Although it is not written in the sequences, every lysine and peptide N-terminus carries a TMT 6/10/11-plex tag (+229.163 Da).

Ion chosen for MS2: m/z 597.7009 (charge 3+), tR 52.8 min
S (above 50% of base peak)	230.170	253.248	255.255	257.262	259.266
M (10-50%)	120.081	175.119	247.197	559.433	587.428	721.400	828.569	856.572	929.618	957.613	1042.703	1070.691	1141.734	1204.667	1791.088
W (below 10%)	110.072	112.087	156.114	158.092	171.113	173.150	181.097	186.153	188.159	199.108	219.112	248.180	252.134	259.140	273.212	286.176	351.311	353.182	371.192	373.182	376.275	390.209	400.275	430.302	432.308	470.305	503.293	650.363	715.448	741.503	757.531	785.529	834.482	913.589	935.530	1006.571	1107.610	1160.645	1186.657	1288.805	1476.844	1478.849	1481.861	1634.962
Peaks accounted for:
- 230.170: cleaved tag
- 1141.734: b7
- 1204.667: y11
- 559.433: a1
- 1070.691: b6
- 957.613: b5
- 175.119: y1
- 1791.088: prec
- 587.428: b1
- 828.569: a4
- 120.081: imm. F
- 929.618: a5
- 721.400: y6
- 1042.703: a6
- 856.572: b4
- 757.531: a3
- 785.529: b3
- 834.482: y7
- 158.092: y1-17
- 1006.571: y9
- 650.363: y5
- 503.293: y4
- 470.305: b5-18^2+
- 935.530: y8
- 1107.610: y10
- 112.087: imm. R-17
- 1288.805: b8
- 390.209: y3
- 373.182: y3-17
- 286.176: internal ATL
- 371.192: internal PTAT
- 259.140: y2-17
- 1186.657: y11-18
Possible identities:
1. KPTATLAFLNTR | 0.99
Error: -0.6 ppm; Explained intensity: 55%; Bond coverage: 10 of 11; Order not fixed by the main ion series: N10-T11

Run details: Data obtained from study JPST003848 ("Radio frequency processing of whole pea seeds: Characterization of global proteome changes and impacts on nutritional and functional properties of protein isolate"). Source organism: Lathyrus oleraceus subsp. oleraceus. Conditions of this sample: material: seed protein isolate. Proteolytic enzyme: trypsin. The mass spectrometer was Q Exactive.